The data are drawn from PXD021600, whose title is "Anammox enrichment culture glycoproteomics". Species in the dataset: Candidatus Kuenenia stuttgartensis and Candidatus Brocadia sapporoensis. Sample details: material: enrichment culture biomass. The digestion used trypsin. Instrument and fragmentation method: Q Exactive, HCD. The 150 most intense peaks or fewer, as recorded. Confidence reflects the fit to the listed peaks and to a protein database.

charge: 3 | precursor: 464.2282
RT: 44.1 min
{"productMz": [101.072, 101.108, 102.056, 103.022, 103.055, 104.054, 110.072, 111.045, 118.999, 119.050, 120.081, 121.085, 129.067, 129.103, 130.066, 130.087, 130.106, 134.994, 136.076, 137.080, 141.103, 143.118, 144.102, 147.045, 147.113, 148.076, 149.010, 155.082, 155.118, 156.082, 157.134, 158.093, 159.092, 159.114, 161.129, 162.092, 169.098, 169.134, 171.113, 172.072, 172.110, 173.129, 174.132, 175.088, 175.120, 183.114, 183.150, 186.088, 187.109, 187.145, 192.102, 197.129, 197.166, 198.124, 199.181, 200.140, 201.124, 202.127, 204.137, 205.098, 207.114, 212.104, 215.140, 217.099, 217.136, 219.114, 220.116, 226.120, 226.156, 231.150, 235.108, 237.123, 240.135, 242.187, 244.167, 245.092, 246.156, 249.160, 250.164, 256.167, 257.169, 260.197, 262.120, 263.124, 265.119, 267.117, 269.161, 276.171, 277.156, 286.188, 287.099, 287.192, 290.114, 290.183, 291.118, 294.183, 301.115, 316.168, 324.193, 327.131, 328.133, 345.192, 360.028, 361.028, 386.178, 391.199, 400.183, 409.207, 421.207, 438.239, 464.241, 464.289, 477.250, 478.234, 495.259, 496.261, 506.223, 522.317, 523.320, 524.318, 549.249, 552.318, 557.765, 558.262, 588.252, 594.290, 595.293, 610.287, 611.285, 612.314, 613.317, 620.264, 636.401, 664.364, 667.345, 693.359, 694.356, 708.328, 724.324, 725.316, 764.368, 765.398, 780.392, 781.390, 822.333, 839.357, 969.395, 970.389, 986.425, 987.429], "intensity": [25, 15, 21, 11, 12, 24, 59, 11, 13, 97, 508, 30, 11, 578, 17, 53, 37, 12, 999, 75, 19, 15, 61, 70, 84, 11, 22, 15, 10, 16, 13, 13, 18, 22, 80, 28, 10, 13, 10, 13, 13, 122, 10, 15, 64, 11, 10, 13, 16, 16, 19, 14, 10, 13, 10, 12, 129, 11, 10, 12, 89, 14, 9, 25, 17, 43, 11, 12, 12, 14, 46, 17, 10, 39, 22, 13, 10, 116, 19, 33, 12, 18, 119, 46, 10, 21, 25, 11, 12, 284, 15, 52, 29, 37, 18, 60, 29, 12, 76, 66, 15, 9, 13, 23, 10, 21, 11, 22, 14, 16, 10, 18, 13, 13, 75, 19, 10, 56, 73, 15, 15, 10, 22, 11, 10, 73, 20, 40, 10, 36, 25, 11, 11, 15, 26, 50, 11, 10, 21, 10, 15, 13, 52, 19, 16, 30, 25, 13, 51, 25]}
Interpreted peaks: none
Proposed peptide: none found
Neutral mass: 1389.663 Da